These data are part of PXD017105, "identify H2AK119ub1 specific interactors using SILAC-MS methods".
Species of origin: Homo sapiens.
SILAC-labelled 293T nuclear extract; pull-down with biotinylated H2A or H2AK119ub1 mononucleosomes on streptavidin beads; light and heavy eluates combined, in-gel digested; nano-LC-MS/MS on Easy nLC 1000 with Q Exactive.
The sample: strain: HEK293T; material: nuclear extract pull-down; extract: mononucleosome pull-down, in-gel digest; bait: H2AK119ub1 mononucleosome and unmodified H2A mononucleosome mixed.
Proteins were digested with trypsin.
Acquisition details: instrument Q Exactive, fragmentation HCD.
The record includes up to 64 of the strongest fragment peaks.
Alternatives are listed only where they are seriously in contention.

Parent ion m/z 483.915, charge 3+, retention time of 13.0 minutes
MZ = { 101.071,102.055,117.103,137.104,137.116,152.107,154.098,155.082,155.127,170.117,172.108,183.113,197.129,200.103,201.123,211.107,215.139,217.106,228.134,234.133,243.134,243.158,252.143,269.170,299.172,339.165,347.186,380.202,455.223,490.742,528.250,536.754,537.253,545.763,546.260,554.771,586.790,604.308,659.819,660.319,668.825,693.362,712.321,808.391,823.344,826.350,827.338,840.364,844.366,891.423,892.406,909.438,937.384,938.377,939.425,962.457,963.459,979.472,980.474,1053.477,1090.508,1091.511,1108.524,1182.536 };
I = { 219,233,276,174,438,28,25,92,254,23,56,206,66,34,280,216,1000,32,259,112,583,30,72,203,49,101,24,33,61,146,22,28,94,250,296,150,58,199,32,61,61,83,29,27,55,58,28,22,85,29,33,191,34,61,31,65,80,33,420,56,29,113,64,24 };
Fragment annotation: 155.127: y1; 269.170: y2; 693.362: y5; 347.186: y5^2; 808.391: y6; 909.438: y7; 455.223: y7^2; 980.474: y8; 490.742: y8^2; 1108.524: y9; 554.771: y9^2; 604.308: y10^2; 668.825: y11^2; 243.134: b2; 137.116: y1-H2O; 252.143: y2-NH3; 380.202: y3-H2O; 891.423: y7-H2O; 892.406: y7-NH3; 962.457: y8-H2O; 1091.511: y9-NH3; 545.763: y9-H2O^2; 546.260: y9-NH3^2; 659.819: y11-H2O^2; 660.319: y11-NH3^2; 215.139: a2; 172.108: QA-CO internal; 200.103: QA internal; 228.134: VQ internal; 299.172: VQA internal; 101.071: imm. Q; 102.055: imm. E
Proposed peptide: LEVQATDR[Label:13C(6)15N(4)]EENK[Label:13C(6)15N(2)]
How sure: very strong, 99%
Mods: a heavy SILAC label on R8 and a heavy SILAC label on K12 | Calculated monoisotopic mass: 1448.7226 Da | Intensity explained: 70% | Stretches of unproven order: R8-E10